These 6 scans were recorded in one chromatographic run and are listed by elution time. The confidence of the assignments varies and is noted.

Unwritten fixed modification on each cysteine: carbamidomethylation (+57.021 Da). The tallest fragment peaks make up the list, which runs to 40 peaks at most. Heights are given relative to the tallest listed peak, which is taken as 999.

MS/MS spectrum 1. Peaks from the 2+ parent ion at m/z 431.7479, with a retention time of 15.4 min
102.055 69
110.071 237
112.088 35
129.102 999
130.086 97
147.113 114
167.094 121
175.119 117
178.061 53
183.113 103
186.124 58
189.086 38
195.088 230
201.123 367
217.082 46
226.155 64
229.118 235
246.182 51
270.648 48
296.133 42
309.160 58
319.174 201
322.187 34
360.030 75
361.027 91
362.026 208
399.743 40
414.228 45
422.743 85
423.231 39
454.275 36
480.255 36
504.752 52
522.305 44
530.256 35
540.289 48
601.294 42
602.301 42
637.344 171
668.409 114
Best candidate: GHTLAHVK - very strong, 99%
Calculated monoisotopic mass: 861.4821 Da
Mass error: -1.0 ppm
Annotated peaks: y1 (147.11), y2 (246.18), y4 (454.28), y6 (668.41), b2 (195.09), b3 (296.13), b5 (480.26), b6++ (309.16), y1-H2O (129.10), y1-NH3 (130.09), a2 (167.09), parent-H2O++ (422.74), parent-NH3++ (423.23), internal LAH (322.19), imm(H) (110.07)

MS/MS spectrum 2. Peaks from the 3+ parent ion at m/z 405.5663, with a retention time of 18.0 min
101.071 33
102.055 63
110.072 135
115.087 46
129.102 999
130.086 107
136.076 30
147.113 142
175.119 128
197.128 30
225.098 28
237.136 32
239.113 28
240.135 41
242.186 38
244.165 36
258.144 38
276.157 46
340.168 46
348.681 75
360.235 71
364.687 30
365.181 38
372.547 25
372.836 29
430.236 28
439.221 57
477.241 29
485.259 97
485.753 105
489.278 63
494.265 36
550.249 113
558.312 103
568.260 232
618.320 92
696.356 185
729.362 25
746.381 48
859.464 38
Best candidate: VKQLQEEGKR - very strong, 99%
Calculated monoisotopic mass: 1213.6779 Da
Mass error: -0.7 ppm
Annotated peaks: y1 (175.12), y3 (360.24), y4 (489.28), y5 (618.32), y6 (746.38), y7 (859.46), y7++ (430.24), y8++ (494.27), y9++ (558.31), y9+++ (372.55), y6-H2O++ (364.69), y6-NH3++ (365.18), y8-H2O++ (485.26), y8-NH3++ (485.75), imm(Q) (101.07), imm(E) (102.06)

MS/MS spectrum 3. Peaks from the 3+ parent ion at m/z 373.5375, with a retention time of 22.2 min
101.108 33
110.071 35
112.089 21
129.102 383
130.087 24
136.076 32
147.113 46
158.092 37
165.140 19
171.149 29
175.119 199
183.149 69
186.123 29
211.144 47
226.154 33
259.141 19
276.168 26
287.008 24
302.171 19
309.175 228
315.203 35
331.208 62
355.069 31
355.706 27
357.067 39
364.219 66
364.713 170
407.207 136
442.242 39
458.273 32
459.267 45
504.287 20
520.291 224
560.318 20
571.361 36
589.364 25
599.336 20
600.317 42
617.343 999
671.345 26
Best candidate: GKVVEM(+15.99)QGVR - strong, 90%
Calculated monoisotopic mass: 1117.5914 Da
Mass error: -0.6 ppm
Annotated peaks: y1 (175.12), y3 (331.21), y4 (459.27), b2 (186.12), y1-NH3 (158.09), y4-NH3 (442.24), y6-CH4SO (671.35), imm(K) (101.11)

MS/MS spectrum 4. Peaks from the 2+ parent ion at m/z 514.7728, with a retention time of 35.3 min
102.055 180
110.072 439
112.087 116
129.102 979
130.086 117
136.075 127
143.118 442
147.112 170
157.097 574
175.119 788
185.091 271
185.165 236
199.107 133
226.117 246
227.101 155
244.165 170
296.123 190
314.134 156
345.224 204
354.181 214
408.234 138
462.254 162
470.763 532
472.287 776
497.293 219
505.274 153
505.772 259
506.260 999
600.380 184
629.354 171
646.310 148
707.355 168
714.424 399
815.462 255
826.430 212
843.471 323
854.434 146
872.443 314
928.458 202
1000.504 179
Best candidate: RNEGLHFR - strong, 95%
Calculated monoisotopic mass: 1027.5312 Da
Mass error: -0.1 ppm
Annotated peaks: y1 (175.12), y5 (629.35), y7 (872.44), b6 (707.36), b6++ (354.18), b7 (854.43), a7 (826.43), parent-H2O++ (505.77), parent-NH3++ (506.26), imm(E) (102.06), imm(H) (110.07), imm(R-NH3) (112.09)

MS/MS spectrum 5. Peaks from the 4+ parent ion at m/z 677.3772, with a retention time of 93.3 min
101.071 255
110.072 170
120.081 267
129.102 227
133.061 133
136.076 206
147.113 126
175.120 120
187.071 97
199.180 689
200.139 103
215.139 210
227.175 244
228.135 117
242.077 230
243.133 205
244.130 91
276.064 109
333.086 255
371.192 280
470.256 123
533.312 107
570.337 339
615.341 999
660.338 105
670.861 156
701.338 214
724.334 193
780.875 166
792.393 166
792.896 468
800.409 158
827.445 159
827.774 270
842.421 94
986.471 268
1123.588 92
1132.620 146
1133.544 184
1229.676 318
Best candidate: LLSGVLFHSNPALQPPAEHKPGLGAR - weak, 60%
Annotated peaks: y1 (175.12), y6 (570.34), y11 (1132.62), y12 (1229.68), y12++ (615.34), y24+++ (827.45), b2 (227.18), y13-NH3++ (670.86), a2 (199.18), internal GLG (228.14), internal SGV (244.13), imm(Q) (101.07), imm(H) (110.07), imm(F) (120.08), y24+++ iso1 (827.77)

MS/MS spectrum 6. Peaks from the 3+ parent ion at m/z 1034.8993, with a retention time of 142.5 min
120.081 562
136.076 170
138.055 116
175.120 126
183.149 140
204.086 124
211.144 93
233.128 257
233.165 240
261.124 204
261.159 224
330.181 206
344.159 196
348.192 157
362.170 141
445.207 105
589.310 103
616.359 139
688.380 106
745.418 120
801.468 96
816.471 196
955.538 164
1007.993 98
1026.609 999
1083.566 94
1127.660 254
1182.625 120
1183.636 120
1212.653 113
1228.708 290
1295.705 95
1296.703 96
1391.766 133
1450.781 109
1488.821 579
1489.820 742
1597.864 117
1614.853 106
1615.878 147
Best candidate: IFSFPAPSHVVIATFPYTTPISIWLAAR - strong, 90%
Calculated monoisotopic mass: 3101.6742 Da
Mass error: +0.6 ppm
Annotated peaks: y1 (175.12), y5 (616.36), y7 (816.47), y9 (1026.61), y10 (1127.66), y11 (1228.71), y12 (1391.77), y13 (1488.82), b2 (261.16), b3 (348.19), b10 (1083.57), b11 (1182.63), b12 (1295.71), b15 (1614.85), b3-H2O (330.18), a2 (233.17), internal PI-CO (183.15), internal PI (211.14), internal PY-CO (233.13), internal PY (261.12), internal PYT-H2O (344.16), internal PYT (362.17), internal PAPSHV (589.31), imm(F) (120.08), imm(Y) (136.08), b11 iso1 (1183.64), b12 iso1 (1296.70), y13 iso1 (1489.82)

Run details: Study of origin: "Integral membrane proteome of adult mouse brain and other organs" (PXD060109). The sample originates from Mus musculus. Experimental condition: genotype: wild type; material: intestine; extract: integral membrane fraction (carbonate-extracted); time: adult. Enzyme: trypsin.